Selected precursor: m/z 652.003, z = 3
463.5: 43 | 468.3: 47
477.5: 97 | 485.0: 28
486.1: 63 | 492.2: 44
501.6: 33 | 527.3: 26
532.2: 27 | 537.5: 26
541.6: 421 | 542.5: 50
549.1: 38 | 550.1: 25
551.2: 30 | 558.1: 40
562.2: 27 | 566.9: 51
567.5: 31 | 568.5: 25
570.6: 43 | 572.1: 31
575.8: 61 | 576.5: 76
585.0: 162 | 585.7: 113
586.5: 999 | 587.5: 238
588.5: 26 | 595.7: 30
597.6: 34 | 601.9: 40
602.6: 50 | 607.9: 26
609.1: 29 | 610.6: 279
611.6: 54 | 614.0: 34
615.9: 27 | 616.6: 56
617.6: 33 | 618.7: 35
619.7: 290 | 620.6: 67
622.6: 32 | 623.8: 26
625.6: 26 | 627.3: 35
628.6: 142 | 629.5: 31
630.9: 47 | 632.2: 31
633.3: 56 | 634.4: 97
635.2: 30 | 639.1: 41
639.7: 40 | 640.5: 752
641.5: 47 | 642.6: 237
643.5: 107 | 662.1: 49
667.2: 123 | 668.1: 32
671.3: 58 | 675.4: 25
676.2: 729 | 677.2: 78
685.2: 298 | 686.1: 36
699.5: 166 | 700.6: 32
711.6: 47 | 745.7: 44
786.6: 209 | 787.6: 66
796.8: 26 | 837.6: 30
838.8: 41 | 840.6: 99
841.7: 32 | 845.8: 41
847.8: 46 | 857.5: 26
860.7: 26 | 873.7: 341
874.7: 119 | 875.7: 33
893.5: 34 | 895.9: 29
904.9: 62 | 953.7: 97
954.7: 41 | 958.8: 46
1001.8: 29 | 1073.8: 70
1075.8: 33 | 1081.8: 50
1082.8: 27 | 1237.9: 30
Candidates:
- VM[Oxidation]DHLVELQSSIPDLNK 0.99
Elemental formula: C84H140N22O29S
Intensity explained: 51%
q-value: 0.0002
Residues whose order the peaks leave open: V1-V6, P13-K17
Matched peaks:
- b8²⁺, 477.5
- b9²⁺, 541.6
- b10²⁺, 585.0
- y5, 586.5
- y5 iso1, 587.5
- b11-H2O²⁺, 619.7
- b11²⁺, 628.6
- b12-H2O²⁺, 676.2
- b12²⁺, 685.2
- y6, 699.5
- y6 iso1, 700.6
- b6, 711.6
- y7, 786.6
- y7 iso1, 787.6
- b7, 840.6
- b7 iso1, 841.7
- y8, 873.7
- y8 iso1, 874.7
- b8, 953.7
- b8 iso1, 954.7
- b9, 1081.8
- b9 iso1, 1082.8

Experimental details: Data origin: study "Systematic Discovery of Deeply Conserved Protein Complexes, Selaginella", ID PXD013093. Sample origin: Selaginella moellendorffii. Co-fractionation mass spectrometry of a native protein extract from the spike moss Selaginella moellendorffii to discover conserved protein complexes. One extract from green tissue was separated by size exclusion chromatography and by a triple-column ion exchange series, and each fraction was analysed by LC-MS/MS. Sample details: run type: fraction series; material: green tissue; extract: native protein extract, size exclusion chromatography; fraction: SEC fraction 23. Protein digestion was performed with trypsin. Instrument | Orbitrap Fusion Lumos. Fragments were measured at unit resolution, so match them within 0.5 m/z.